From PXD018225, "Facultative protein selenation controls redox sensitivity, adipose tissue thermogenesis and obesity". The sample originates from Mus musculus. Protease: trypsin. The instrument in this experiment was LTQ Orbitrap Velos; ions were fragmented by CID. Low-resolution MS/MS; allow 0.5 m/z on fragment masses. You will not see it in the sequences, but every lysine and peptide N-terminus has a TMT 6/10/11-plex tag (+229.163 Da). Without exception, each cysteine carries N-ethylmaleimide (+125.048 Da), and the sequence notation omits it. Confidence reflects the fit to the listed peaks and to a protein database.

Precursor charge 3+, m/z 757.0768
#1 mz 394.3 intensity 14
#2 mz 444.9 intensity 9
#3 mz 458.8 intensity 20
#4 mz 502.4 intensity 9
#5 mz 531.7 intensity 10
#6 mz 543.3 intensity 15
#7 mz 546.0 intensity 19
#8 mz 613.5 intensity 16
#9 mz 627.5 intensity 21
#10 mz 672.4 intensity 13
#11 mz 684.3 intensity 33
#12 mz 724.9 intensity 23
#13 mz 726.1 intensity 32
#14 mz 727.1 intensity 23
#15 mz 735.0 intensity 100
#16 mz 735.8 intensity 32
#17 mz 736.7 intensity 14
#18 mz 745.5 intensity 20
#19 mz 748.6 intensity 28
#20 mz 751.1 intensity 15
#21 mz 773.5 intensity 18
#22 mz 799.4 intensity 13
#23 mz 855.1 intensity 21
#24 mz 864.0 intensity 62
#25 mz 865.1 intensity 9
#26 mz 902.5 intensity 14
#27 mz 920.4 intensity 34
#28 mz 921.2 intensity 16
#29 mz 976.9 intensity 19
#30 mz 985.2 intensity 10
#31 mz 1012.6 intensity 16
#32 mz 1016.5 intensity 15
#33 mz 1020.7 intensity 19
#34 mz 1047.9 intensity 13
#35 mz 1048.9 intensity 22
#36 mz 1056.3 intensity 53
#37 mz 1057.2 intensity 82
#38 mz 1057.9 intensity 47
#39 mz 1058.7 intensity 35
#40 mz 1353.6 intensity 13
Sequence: AKEESSYNETELLAAR
Reliability: 0.99
Competing matches: none found
Modifications: only the fixed ones | Chemical formula: C92[13C]8H163N23[15N]2O34 | Monoisotopic mass: 2268.2003 Da | Precursor error: +3.6 ppm | Protein: Replication factor C subunit 1 (Rfc1, P35601) | Measured neutral mass: 2268.209 Da | Order taken from the database: K2-E3, L13-A14
Annotated peaks:
#1 mz 394.3 intensity 14 "b3²⁺"
#2 mz 444.9 intensity 9 "?"
#3 mz 458.8 intensity 20 "b4²⁺"
#4 mz 502.4 intensity 9 "b5²⁺"
#5 mz 531.7 intensity 10 "?"
#6 mz 543.3 intensity 15 "y5"
#7 mz 546.0 intensity 19 "b6²⁺"
#8 mz 613.5 intensity 16 "?"
#9 mz 627.5 intensity 21 "b7²⁺"
#10 mz 672.4 intensity 13 "y6"
#11 mz 684.3 intensity 33 "b8²⁺"
#12 mz 724.9 intensity 23 "?"
#13 mz 726.1 intensity 32 "?"
#14 mz 727.1 intensity 23 "?"
#15 mz 735.0 intensity 100 "?"
#16 mz 735.8 intensity 32 "?"
#17 mz 736.7 intensity 14 "?"
#18 mz 745.5 intensity 20 "?"
#19 mz 748.6 intensity 28 "?"
#20 mz 751.1 intensity 15 "precursor-H2O³⁺"
#21 mz 773.5 intensity 18 "y7"
#22 mz 799.4 intensity 13 "b10²⁺"
#23 mz 855.1 intensity 21 "b11-H2O²⁺"
#24 mz 864.0 intensity 62 "b11²⁺"
#25 mz 865.1 intensity 9 "?"
#26 mz 902.5 intensity 14 "y8"
#27 mz 920.4 intensity 34 "b12²⁺"
#28 mz 921.2 intensity 16 "?"
#29 mz 976.9 intensity 19 "?"
#30 mz 985.2 intensity 10 "y15²⁺"
#31 mz 1012.6 intensity 16 "b14²⁺"
#32 mz 1016.5 intensity 15 "y9"
#33 mz 1020.7 intensity 19 "?"
#34 mz 1047.9 intensity 13 "b15²⁺"
#35 mz 1048.9 intensity 22 "?"
#36 mz 1056.3 intensity 53 "?"
#37 mz 1057.2 intensity 82 "?"
#38 mz 1057.9 intensity 47 "?"
#39 mz 1058.7 intensity 35 "?"
#40 mz 1353.6 intensity 13 "y12"